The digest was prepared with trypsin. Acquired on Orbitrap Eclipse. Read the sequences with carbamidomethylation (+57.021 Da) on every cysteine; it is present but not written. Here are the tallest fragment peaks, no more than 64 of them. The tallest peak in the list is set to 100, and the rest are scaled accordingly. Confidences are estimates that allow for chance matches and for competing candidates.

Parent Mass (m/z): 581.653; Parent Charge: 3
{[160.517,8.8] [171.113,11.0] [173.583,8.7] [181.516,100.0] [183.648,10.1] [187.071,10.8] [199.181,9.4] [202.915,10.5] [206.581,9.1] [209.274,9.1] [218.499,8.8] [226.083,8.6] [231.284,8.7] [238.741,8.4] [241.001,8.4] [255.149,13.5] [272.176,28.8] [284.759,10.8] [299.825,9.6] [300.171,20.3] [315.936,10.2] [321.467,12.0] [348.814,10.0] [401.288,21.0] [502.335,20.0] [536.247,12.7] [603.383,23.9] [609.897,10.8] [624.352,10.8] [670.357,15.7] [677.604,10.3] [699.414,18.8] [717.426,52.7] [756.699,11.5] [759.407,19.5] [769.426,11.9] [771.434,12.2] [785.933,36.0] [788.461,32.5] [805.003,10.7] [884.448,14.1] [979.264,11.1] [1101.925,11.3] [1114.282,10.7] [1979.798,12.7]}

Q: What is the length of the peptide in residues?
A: 16 residues.

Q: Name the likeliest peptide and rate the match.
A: WLLADAVDAANTTLLR - 0.99

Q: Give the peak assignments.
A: {"272.176": "a2", "300.171": "b2", "401.288": "y3", "502.335": "y4", "603.383": "y5", "670.357": "b6", "699.414": "y6-H2O", "717.426": "y6", "769.426": "b7", "771.434": "y7-NH3", "788.461": "y7", "884.448": "b8"}

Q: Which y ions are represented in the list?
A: y3, y4, y5, y6 and y7.